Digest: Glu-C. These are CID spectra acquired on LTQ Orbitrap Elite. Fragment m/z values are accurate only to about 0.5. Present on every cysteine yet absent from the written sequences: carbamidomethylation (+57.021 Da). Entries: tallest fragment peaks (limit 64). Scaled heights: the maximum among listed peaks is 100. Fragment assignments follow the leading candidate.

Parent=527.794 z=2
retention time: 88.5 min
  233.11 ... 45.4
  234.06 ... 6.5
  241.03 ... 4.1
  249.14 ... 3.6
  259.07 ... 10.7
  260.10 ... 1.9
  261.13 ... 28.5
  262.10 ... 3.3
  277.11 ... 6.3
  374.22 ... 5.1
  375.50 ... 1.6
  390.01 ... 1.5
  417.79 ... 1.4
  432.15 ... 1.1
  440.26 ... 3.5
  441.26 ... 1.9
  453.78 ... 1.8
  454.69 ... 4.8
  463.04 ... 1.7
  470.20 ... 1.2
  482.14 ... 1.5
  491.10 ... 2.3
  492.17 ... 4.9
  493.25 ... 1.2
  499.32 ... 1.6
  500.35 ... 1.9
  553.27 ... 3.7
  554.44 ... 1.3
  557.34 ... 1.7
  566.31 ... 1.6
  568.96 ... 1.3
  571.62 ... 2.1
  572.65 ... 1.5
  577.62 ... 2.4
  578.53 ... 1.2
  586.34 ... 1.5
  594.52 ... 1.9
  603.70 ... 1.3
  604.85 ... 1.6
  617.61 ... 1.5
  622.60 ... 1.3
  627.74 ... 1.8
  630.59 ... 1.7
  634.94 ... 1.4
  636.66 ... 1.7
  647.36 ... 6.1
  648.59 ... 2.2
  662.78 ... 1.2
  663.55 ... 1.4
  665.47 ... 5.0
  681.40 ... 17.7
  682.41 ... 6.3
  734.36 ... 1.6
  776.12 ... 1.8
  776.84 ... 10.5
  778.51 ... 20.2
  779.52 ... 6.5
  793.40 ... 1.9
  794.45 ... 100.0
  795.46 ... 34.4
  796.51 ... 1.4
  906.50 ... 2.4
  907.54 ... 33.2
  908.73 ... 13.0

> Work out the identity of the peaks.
{"y2": 277.11, "y4": 553.27, "y5": 681.40, "y6": 794.45, "y7": 907.54, "b2": 261.13, "b3": 374.22, "b5": 665.47, "b6": 778.51, "y2-H2O": 259.07, "b5-H2O": 647.36, "a2": 233.11, "y4 M+1": 554.44, "y5 M+1": 682.41, "b6 M+1": 779.52, "y6 M+1": 795.46, "y7 M+1": 908.73}

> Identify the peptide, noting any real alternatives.
FILKYIEE
Assignment confidence: 99%

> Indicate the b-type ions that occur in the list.
b2, b3, b5 and b6.